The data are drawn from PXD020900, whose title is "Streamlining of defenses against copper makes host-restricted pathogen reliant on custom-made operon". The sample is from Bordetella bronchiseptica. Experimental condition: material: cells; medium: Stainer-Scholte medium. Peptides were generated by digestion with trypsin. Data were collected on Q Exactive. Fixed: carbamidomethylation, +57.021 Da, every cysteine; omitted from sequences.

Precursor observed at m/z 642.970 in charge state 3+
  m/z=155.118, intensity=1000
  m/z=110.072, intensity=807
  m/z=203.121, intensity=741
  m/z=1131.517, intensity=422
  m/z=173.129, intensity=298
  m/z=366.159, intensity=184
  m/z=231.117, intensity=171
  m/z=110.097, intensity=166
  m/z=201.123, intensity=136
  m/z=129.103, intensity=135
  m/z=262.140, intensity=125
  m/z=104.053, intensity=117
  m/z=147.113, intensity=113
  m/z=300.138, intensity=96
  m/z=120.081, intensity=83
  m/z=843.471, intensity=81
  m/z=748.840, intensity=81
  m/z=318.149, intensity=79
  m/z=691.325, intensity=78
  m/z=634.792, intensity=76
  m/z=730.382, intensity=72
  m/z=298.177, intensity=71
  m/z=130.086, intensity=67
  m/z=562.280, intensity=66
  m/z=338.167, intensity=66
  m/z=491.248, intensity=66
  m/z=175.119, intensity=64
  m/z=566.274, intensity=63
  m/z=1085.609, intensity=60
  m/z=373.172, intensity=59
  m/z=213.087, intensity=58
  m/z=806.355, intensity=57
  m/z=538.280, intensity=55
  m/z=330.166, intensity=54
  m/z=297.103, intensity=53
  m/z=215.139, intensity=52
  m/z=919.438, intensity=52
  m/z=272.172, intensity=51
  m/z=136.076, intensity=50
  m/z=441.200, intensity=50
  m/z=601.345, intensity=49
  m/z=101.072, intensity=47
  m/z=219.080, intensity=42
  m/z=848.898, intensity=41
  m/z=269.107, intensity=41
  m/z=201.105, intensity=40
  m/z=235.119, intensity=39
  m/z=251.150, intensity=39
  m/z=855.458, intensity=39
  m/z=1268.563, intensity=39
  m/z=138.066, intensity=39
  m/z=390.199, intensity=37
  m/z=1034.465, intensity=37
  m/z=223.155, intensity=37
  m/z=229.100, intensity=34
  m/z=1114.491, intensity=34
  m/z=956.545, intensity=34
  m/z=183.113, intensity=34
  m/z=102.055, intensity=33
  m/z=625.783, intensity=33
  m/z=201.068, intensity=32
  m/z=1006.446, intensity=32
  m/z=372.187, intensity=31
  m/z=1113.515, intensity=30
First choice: VMSLPMHPDLDEATQDK
Chance of being right: 99%
Elemental formula: C81H131N21O29S2 | Calculated monoisotopic mass: 1925.8863 Da | Share of listed intensity explained: 68% | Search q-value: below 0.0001
Fragment assignments: {"101.07": "imm. Q", "102.06": "imm. E", "104.05": "imm. M", "110.07": "imm. H", "129.10": "y1-H2O+", "130.09": "y1-NH3+", "147.11": "y1+", "173.13": "SL-CO internal", "183.11": "SL-H2O internal", "201.07": "MS-H2O internal", "201.11": "PM-CO internal", "201.12": "SL internal", "203.12": "a2+", "213.09": "PD internal", "219.08": "MS internal", "229.10": "PM internal", "231.12": "b2+", "235.12": "HP internal", "262.14": "y2+", "269.11": "MH internal", "298.18": "SLP internal", "300.14": "b3-H2O+", "318.15": "b3+", "366.16": "PMH internal", "372.19": "y3-H2O+", "373.17": "y3-NH3+", "390.20": "y3+", "441.20": "PDLD internal", "491.25": "y4+", "562.28": "y5+", "625.78": "y11-H2O++", "634.79": "y11++", "691.33": "y6+", "748.84": "y13++", "806.36": "y7+", "848.90": "y15++", "919.44": "y8+", "1034.47": "y9+", "1113.52": "y10-H2O+", "1114.49": "y10-NH3+", "1131.52": "y10+"}